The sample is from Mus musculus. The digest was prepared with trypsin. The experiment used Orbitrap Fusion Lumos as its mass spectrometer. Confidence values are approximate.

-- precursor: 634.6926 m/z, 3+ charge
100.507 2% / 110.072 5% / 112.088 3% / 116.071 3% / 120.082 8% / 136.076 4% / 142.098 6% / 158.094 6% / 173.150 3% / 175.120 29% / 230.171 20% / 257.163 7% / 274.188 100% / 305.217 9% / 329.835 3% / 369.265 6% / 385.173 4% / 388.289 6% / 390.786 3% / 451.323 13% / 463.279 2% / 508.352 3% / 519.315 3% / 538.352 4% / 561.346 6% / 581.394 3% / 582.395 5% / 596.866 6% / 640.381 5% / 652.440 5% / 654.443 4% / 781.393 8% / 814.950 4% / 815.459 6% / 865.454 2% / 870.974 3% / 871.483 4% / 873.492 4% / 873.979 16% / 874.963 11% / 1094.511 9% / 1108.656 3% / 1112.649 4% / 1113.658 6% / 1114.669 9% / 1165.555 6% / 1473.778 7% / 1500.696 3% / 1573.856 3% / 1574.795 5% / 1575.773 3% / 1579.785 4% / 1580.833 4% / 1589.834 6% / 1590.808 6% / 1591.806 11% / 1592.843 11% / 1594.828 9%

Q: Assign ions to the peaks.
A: 175.120 (y1 +R); 274.188 (y2 +V); 781.393 (y7); 1094.511 (y10 +PSE); 1165.555 (y11 +A); 369.265 (b1++ +[TMTpro]-K[TMTpro]); 561.346 (b5++); 596.866 (b6++ +A); 640.381 (b7++ +S); 814.950 (b10++ +FSD); 158.094 (y1-NH3); 257.163 (y2-NH3); 385.173 (internal APSE); 112.088 (imm(R-NH3)); 120.082 (imm(F)); 305.217 (cleaved tag); 815.459 (b10++ 13C)

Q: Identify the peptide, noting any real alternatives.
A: [TMTpro]-K[TMTpro]APSEASFSDVR
Probability: 99%

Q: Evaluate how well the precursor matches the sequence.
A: The error is +2.9 ppm, given a calculated m/z of 634.6907.